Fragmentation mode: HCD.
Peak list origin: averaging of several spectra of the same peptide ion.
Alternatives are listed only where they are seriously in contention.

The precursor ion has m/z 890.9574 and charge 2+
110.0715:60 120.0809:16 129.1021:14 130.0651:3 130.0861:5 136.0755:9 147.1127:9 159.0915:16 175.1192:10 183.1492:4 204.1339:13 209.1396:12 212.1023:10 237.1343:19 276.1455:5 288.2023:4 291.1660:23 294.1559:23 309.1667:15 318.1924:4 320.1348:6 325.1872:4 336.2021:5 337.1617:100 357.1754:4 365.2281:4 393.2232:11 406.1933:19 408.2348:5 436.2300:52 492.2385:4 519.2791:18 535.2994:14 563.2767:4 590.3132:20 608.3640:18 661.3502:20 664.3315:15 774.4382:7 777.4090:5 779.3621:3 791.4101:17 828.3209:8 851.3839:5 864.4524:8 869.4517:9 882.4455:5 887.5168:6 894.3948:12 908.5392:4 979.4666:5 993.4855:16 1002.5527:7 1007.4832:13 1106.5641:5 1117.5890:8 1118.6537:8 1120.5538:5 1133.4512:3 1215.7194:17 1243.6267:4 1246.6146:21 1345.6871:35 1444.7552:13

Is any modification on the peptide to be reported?
Yes, this peptide carries carbamylation on the N-terminus.

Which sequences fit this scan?
(+43.01)-GVHVVEDDLLAALDSGK
Confidence: very high

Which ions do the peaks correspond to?
110.0715,immonium H
129.1021,y1-H2O+
130.0861,y1-NH3+
147.1127,y1+
204.1339,y2+
209.1396,int(VH-CO)
237.1343,int(VH)
291.1660,y3+
309.1667,a3+
336.2021,int(VHV)
337.1617,b3+
406.1933,y4+
408.2348,a4+
436.2300,b4+
519.2791,y5+
535.2994,b5+
590.3132,y6+
661.3502,y7+
774.4382,y8+
779.3621,b7+
791.4101,y15++
882.4455,precursor-NH3++
887.5168,y9+
894.3948,b8+
1002.5527,y10+
1007.4832,b9+
1120.5538,b10+
1246.6146,y12+
1345.6871,y13+
1444.7552,y14+

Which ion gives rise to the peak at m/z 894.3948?
The signal at m/z 894.3948 corresponds to b8+, namely the first 8 residues (GVHVVEDD), charge 1+.

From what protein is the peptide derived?
Glyoxylate/hydroxypyruvate reductase A (ghrA, P75913), residues 228 to 244.

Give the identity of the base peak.
Ion: b3+. m/z: 337.1617. Corresponds to the first 3 residues (GVH), charge 1+.

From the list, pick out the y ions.
y1, y2, y3, y4, y5, y6, y7, y8, y9, y10, y12, y13, y14 and y15.